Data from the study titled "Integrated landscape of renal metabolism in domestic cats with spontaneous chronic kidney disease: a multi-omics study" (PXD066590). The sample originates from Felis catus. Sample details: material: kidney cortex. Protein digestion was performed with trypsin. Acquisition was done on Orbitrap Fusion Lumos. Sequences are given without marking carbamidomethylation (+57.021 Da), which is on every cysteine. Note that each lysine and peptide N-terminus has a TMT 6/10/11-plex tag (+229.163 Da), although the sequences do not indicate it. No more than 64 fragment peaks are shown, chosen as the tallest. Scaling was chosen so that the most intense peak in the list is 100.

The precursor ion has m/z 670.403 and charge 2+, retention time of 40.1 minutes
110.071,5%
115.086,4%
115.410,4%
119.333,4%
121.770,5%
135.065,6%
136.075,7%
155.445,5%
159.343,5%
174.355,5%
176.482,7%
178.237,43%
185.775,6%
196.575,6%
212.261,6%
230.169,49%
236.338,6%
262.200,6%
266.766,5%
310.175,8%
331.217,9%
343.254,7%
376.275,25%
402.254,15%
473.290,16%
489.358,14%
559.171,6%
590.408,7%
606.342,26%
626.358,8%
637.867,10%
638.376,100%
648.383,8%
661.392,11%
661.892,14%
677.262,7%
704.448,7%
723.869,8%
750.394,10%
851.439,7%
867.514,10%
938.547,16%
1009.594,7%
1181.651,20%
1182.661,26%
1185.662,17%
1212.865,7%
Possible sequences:
- TAAYNTLK - 0.99
PTMs: only the fixed ones
Chemical formula: C55[13C]8H104N12[15N]2O17
Calculated mass: 1338.7913 Da
Explained intensity: 37%
Bond coverage: 7 of 7
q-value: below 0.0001
Protein: V-type proton ATPase subunit C (ATP6V1C2, A0ABI7X4D4)
Protein positions: 149-156
Protein's organism: Felis catus
Order not shown by the fragments: none
Fragment annotation: immonium Y = 136.075, intact tag = 230.169, b1 = 331.217, y1 = 376.275, b2 = 402.254, b3 = 473.290, y2 = 489.358, y3 = 590.408, prec-18(2+) = 661.392, prec-17(2+) = 661.892, y4 = 704.448, b5 = 750.394, b6 = 851.439, y5 = 867.514, y6 = 938.547, y7 = 1009.594